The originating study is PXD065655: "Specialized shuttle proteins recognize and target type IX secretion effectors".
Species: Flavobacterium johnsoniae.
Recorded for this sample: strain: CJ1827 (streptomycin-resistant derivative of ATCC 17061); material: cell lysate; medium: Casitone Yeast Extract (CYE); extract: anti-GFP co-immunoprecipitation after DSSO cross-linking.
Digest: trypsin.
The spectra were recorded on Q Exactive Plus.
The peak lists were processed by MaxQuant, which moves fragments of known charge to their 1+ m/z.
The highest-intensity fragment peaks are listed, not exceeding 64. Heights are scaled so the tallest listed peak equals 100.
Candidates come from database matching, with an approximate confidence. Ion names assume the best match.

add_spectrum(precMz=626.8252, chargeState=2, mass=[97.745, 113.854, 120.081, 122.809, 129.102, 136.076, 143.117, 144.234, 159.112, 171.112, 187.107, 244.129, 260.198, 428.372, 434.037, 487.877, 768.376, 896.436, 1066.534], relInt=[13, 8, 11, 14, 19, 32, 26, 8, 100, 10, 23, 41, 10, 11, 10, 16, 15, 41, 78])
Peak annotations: y2 +IK = 260.198; y6 = 768.376; y7 +Q = 896.436; y9 +GI = 1066.534; b2 +SV = 187.107; b3 +G = 244.129; y1-H2O = 129.102; a2 = 159.112; int GI-CO = 143.117; int GI = 171.112; Imm-Y = 136.076
Peptide matches:
* SVGIQTYDEIK	high
Mods: none
Calculated mass: 1251.6347 Da
Mass error: +0.9 ppm
Bond coverage: 5 of 10
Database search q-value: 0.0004
Taxon: Flavobacterium johnsoniae
Order taken from the database: S1-V2, T6-E9, I10-K11